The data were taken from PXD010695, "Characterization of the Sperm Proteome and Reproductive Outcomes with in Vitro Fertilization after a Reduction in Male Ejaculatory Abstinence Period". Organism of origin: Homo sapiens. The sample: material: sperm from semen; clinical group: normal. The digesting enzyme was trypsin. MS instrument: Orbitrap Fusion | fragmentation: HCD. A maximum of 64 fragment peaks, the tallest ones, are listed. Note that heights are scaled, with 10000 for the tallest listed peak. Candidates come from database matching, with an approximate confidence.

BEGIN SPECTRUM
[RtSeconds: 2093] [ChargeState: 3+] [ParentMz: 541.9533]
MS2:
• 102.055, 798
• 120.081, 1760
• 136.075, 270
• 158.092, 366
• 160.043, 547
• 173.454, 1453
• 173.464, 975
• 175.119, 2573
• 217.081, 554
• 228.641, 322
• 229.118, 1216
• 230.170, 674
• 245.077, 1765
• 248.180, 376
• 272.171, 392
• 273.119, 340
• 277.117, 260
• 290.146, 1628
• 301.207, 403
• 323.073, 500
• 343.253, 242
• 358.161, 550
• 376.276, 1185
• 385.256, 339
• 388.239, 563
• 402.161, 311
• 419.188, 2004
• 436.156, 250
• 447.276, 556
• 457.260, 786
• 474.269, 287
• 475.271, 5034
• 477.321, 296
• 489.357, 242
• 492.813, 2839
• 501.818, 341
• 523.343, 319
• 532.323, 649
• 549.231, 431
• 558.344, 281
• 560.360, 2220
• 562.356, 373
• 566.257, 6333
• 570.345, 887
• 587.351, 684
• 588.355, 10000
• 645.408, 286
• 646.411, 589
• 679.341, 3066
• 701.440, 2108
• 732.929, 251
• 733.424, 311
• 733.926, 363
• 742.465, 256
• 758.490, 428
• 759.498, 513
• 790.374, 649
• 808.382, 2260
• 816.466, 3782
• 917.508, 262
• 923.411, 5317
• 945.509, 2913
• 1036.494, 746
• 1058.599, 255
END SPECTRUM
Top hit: [TMT6plex]-ASSIIDELFQ[Deamidated]DR [0.99]
Molecular formula: C68[13C]4H115N16[15N]O25; Calculated monoisotopic mass: 1622.8355 Da; Error: +1.6 ppm; Explained intensity: 80%; Bond coverage: 11 of 11; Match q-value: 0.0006; Organism: Homo sapiens; Observed mass: 1622.838 Da
Marked peaks: 175.119 = y1, 290.146 = y2, 419.188 = y3, 566.257 = y4, 679.341 = y5, 808.382 = y6, 923.411 = y7, 1036.494 = y8, 301.207 = b1, 388.239 = b2, 475.271 = b3, 588.355 = b4, 701.440 = b5, 816.466 = b6, 945.509 = b7, 1058.599 = b8, 158.092 = y1-NH3, 273.119 = y2-NH3, 402.161 = y3-NH3, 549.231 = y4-NH3, 790.374 = y6-H2O, 457.260 = b3-H2O, 570.345 = b4-H2O, 447.276 = a3, 560.360 = a4, 917.508 = a7, 217.081 = internal DE-CO, 229.118 = internal ID, 245.077 = internal DE, 277.117 = internal FQ[Deamidated], 358.161 = internal IDE, 102.055 = immonium E, 120.081 = immonium F, 230.170 = intact tag